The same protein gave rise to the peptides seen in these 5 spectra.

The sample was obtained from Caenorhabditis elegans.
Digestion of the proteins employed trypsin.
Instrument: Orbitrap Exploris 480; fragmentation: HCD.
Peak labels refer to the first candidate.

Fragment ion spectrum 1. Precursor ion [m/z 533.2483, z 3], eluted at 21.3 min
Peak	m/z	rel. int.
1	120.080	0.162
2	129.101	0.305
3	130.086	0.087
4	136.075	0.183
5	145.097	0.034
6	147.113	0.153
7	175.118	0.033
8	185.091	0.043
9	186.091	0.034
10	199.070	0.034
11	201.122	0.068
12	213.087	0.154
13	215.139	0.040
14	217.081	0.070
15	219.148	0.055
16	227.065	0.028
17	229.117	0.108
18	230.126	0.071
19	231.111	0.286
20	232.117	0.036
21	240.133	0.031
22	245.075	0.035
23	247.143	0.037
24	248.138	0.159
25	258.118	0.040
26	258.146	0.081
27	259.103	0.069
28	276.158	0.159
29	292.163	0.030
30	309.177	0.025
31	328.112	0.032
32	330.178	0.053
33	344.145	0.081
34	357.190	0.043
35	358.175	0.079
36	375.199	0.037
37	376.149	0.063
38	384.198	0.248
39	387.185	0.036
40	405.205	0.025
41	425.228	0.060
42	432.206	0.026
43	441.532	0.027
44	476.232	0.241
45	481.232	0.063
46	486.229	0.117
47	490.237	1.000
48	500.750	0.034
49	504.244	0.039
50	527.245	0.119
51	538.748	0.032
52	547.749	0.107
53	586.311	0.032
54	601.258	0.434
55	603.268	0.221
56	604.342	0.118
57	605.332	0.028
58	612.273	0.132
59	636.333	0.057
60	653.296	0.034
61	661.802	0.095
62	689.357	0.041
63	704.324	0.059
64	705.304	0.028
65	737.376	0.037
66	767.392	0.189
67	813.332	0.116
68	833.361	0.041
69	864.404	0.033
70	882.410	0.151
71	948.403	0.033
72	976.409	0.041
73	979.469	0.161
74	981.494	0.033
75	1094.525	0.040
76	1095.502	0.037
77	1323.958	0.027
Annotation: y1+ 147.113, y2+ 276.158, y3+ 405.205, y4+ 476.232, y6+ 767.392, y6++ 384.198, y7+ 882.410, y8+ 979.469, y8++ 490.237, y9++ 547.749, y10++ 612.273, b3+ 375.199, b4+ 504.244, b11++ 661.802, y1-H2O+ 129.101, y1-NH3+ 130.086, y2-H2O+ 258.146, y3-H2O+ 387.185, y5-H2O+ 586.311, y7-H2O+ 864.404, y8-H2O++ 481.232, y9-H2O++ 538.748, y10-H2O++ 603.268, b2-NH3+ 259.103, b3-H2O+ 357.190, b3-NH3+ 358.175, b4-H2O+ 486.229, b5-H2O+ 601.258, b7-H2O+ 813.332, b8-H2O+ 976.409, b11-NH3++ 653.296, a2+ 248.138, p-H2O+++ 527.245, internal DP-CO 185.091, internal VE-CO 201.122, internal DP 213.087, internal ED-CO 217.081, internal FV-CO 219.148, internal ED-H2O 227.065, internal VE 229.117, internal ED 245.075, internal FV 247.143, internal YK 292.163, internal DPD 328.112, internal VED 344.145, internal PDY 376.149, internal PDYKAE 704.324, immonium F 120.080, immonium Y 136.075
Best candidate: QFVEDPDYKAEEK (99%)

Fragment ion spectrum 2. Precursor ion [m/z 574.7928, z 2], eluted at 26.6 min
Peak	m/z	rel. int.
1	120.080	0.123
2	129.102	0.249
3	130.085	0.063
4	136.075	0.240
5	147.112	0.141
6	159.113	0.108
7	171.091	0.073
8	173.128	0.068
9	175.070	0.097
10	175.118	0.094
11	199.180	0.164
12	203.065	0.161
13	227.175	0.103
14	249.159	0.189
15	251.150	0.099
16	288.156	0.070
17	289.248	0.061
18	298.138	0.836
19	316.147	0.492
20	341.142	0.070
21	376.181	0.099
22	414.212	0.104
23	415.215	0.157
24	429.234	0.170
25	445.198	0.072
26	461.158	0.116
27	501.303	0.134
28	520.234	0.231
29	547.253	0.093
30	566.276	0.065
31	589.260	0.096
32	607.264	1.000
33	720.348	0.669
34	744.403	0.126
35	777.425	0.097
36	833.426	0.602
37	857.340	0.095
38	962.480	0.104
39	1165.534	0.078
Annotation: y1+ 147.112, y3+ 376.181, y5+ 520.234, y6+ 607.264, y7+ 720.348, y8+ 833.426, b2+ 203.065, b3+ 316.147, b4+ 429.234, y1-H2O+ 129.102, y1-NH3+ 130.085, y4-H2O+ 445.198, y6-H2O+ 589.260, b3-H2O+ 298.138, a2+ 175.070, a3+ 288.156, p-NH3++ 566.276, internal IL-CO 199.180, internal IL 227.175
Best candidate: DSILISGSNDK (99%)

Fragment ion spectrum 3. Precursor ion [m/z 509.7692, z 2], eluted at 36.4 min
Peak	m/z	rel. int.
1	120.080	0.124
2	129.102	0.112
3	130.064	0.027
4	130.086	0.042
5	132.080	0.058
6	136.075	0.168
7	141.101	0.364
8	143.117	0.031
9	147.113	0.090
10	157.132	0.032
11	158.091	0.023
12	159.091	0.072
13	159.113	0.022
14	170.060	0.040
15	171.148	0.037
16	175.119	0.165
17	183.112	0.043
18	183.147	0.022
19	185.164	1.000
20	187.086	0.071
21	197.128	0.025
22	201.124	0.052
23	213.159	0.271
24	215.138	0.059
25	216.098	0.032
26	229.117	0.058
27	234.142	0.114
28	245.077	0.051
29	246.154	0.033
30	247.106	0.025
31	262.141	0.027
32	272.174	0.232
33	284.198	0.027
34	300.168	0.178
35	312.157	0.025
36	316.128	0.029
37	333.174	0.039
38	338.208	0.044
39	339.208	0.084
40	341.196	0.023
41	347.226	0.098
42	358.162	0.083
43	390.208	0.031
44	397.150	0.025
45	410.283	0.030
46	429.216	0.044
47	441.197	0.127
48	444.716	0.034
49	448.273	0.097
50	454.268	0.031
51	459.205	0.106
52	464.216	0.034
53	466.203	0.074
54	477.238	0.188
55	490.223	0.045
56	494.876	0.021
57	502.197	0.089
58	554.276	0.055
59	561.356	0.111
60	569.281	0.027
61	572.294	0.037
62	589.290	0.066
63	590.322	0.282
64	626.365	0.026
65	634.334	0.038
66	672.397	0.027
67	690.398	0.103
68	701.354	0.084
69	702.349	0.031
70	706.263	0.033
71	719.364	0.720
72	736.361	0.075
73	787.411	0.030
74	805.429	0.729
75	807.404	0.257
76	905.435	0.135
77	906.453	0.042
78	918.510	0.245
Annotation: y1+ 175.119, y3+ 390.208, y4+ 477.238, y5+ 590.322, y6+ 719.364, y7+ 905.435, b2+ 300.168, b3+ 429.216, y1-NH3+ 158.091, y6-H2O+ 701.354, y6-NH3+ 702.349, y7-NH3++ 444.716, a2+ 272.174, immonium W 159.091
Best candidate: LWELSTNR (99%)

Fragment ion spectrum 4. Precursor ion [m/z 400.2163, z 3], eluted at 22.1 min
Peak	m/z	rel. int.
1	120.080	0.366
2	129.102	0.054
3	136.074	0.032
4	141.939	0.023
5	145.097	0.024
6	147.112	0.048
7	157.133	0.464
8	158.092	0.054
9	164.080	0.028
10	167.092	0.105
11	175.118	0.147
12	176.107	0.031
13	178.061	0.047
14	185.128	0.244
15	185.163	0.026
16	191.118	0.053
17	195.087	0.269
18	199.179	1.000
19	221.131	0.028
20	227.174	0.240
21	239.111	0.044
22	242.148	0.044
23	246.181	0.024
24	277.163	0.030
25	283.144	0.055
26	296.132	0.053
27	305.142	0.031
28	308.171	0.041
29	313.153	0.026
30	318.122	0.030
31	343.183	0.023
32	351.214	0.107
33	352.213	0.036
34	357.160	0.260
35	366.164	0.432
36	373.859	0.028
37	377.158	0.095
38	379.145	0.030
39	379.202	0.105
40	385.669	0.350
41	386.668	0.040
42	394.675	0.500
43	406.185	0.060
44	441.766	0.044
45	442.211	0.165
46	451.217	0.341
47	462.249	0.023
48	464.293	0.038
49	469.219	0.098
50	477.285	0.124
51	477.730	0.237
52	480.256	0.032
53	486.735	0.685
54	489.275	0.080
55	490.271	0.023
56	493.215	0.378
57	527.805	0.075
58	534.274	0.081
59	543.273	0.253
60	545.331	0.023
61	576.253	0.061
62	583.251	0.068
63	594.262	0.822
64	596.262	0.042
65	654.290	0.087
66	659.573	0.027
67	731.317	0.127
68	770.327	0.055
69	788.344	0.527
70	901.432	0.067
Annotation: y1+ 175.118, y3+ 406.185, y4+ 493.215, y5+ 594.262, y6+ 731.317, y6++ 366.164, y7+ 788.344, y7++ 394.675, y8+ 901.432, y8++ 451.217, y9++ 486.735, y10++ 543.273, b2+ 227.174, y1-NH3+ 158.092, y2-NH3+ 318.122, y5-H2O+ 576.253, y6-H2O++ 357.160, y7-H2O+ 770.327, y7-H2O++ 385.669, y8-H2O++ 442.211, y9-H2O++ 477.730, y10-H2O++ 534.274, a2+ 199.179, internal LA-CO 157.133, internal GH-CO 167.092, internal LA 185.128, internal GH 195.087, internal HT 239.111, internal ALG 242.148, internal GHT 296.132, internal LGH 308.171
Best candidate: LLALGHTSAC[+57.0215]R (99%)

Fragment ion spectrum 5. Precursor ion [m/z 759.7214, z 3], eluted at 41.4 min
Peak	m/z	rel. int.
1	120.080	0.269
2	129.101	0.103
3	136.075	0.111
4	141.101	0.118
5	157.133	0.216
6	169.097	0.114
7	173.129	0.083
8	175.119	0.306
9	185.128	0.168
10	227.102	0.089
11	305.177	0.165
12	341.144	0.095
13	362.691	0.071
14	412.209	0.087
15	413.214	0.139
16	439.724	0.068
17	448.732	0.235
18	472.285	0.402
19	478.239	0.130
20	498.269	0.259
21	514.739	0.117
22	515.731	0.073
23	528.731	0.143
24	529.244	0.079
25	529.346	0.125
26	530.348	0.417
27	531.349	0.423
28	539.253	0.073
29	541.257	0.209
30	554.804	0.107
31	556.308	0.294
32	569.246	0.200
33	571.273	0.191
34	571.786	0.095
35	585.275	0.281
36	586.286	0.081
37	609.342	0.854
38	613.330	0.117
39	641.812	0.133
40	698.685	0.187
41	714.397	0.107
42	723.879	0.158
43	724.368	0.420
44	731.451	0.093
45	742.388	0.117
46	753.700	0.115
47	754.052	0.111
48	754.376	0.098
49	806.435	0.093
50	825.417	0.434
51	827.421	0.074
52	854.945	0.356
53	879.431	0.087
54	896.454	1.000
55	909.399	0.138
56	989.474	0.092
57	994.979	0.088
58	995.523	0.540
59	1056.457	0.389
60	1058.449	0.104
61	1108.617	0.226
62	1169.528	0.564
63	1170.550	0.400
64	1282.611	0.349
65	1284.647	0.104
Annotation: y1+ 175.119, y4+ 472.285, y5+ 609.342, y5++ 305.177, y6+ 724.368, y6++ 362.691, y7+ 825.417, y7++ 413.214, y8+ 896.454, y8++ 448.732, y9+ 995.523, y9++ 498.269, y10+ 1108.617, y10++ 554.804, y15++ 806.435, y16++ 854.945, b2+ 185.128, b5+ 569.246, b9+ 909.399, b10+ 1056.457, b10++ 528.731, b11+ 1169.528, b11++ 585.275, b12+ 1282.611, b12++ 641.812, y8-NH3+ 879.431, y8-H2O++ 439.724, y18-NH3++ 994.979, a2+ 157.133, a5+ 541.257, p-NH3+++ 754.052, internal PGGE 341.144, immonium F 120.080
Best candidate: ALSC[+57.0215]HPGGEFLLVATDHPTVR (99%)

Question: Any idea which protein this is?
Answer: Cleavage stimulation factor 50 kDa subunit (cpf-1, Q19864).

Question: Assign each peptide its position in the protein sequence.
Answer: QFVEDPDYKAEEK (57-69), DSILISGSNDK (182-192), ALSCHPGGEFLLVATDHPTVR (219-239), LWELSTNR (329-336), LLALGHTSACR (388-398).

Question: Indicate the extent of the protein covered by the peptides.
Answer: In residues: 64 of 430, or 15%.